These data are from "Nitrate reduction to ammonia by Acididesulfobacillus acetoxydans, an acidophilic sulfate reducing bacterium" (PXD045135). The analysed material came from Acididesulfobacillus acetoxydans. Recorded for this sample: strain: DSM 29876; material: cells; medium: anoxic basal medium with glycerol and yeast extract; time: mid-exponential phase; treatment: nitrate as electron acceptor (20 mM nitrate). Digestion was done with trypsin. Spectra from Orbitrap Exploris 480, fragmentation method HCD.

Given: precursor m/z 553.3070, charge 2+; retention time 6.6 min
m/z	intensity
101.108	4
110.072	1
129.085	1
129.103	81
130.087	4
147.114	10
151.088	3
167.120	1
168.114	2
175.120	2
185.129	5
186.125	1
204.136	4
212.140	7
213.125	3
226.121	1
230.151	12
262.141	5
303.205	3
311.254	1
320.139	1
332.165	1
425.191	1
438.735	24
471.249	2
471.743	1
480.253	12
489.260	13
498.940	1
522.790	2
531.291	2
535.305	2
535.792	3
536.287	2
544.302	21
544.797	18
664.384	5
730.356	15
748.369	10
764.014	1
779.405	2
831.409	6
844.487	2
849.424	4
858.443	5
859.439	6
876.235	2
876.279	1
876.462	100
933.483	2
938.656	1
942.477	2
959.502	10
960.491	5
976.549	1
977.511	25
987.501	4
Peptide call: KTPDRVFDK (confidence 99%)
Elemental formula: C49H80N14O15; Intensity explained: 83%; Backbone bonds with an ion: 6 of 8; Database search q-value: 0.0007; Measured neutral mass: 1104.599 Da
Annotated peaks: {"y7": 876.46, "y1-H2O": 129.10, "y8": 977.51, "y7²⁺": 438.74, "precursor-H2O²⁺": 544.30, "precursor-NH3²⁺": 544.80, "int. PDRVFD": 730.36, "y8²⁺": 489.26, "b8²⁺": 480.25, "b2": 230.15, "b8": 959.50, "y1": 147.11, "b2-H2O": 212.14, "y7-NH3": 859.44, "y8-NH3": 960.49, "y2": 262.14, "y7-H2O": 858.44, "y5": 664.38, "a1": 101.11, "y1-NH3": 130.09, "b2-NH3": 213.13, "y6": 779.41, "b8-H2O²⁺": 471.25, "b8-NH3": 942.48, "b8-NH3²⁺": 471.74}